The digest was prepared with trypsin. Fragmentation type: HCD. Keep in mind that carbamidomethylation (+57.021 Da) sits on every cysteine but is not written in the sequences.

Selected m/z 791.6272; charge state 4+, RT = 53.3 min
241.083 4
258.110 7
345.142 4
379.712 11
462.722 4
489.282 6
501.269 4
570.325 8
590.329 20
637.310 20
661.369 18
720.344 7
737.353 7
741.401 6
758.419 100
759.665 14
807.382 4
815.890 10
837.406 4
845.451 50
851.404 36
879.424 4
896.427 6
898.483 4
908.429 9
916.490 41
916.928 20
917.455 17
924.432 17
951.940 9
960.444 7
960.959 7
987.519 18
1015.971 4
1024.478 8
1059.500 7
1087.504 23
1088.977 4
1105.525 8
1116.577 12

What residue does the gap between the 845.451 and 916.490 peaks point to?
Observed difference: 71.039. Matching residue: alanine (A). Residue mass: 71.037.

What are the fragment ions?
* 258.110 = EQ internal
* 345.142 = EQS internal
* 379.712 = y7 2+
* 462.722 = b7 2+
* 489.282 = y4
* 590.329 = y5
* 637.310 = b5
* 661.369 = y6
* 720.344 = b6-H2O
* 741.401 = y7-NH3
* 758.419 = y7
* 807.382 = b13-NH3 2+
* 815.890 = b13 2+
* 837.406 = y17-H2O 2+
* 845.451 = y8
* 851.404 = b14 2+
* 898.483 = y9-H2O
* 908.429 = b15-NH3 2+
* 916.490 = y9
* 916.928 = b15 2+
* 924.432 = b7
* 951.940 = b16-NH3 2+
* 960.444 = b16 2+
* 987.519 = y10
* 1015.971 = b17-NH3 2+
* 1024.478 = b17 2+
* 1059.500 = a8
* 1087.504 = b8
* 1116.577 = y11

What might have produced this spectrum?
HRDLDTWYKEQSAAMSQEAASPATVQSR, probability 99%

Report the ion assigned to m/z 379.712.
At m/z 379.712 the ion is y7 2+, which denotes the last 7 residues (PATVQSR), charge 2+.

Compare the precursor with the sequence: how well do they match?
A theoretical m/z of 791.6270 puts the error at +0.3 ppm.

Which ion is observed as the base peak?
Identity of m/z 758.419: y7 - the last 7 residues (PATVQSR), charge 1+.

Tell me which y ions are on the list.
y4, y5, y6, y7, y8, y9, y10 and y11.